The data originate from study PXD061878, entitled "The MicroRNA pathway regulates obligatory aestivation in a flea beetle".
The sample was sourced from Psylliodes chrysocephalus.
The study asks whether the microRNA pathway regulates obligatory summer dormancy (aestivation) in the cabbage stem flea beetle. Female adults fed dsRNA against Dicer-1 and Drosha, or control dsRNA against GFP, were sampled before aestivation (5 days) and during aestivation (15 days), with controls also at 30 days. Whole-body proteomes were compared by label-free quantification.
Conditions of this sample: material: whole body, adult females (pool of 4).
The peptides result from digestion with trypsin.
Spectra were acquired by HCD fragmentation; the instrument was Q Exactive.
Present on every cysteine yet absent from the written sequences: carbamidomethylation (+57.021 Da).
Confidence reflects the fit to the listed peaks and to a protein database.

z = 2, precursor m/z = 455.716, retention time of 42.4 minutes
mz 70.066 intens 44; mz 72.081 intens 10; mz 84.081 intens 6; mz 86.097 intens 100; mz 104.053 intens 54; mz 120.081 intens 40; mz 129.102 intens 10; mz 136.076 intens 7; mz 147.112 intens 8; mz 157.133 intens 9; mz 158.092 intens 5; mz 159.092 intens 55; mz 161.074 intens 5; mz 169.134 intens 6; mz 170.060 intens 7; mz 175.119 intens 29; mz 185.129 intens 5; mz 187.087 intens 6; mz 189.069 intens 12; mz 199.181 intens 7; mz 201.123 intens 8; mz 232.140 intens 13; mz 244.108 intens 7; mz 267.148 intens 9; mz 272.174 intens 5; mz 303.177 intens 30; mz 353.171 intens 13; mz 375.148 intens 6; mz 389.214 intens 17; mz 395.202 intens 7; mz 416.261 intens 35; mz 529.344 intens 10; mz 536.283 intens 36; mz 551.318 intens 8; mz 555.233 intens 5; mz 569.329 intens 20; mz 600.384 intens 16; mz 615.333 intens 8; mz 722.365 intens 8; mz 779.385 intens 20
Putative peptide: MGWFVDR
Est. probability: 0.99
Close rivals: none found
Molecular formula: C42H59N11O10S | Calculated monoisotopic mass: 909.4167 Da | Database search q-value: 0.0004 | From protein: Uncharacterized protein (PSYICH_LOCUS4816, A0A9P0CSK5) | Organism: Psylliodes chrysocephalus | Order taken from the database: V5-D6
Labelled peaks:
mz,ion
72.081,Imm-V
104.053,Imm-M
120.081,Imm-F
158.092,y_1-NH3
159.092,Imm-W
161.074,a_2
175.119,y_1
189.069,b_2
244.108,int. GW
353.171,y_5-NH3²⁺
375.148,b_3
389.214,y_3
536.283,y_4
722.365,y_5
779.385,y_6
Likely also present: KPELTPVAILAGR [z=3] - y_2 232.140, y_3 303.177, y_4 416.261, y_5 529.344, b_5 569.329, y_6 600.384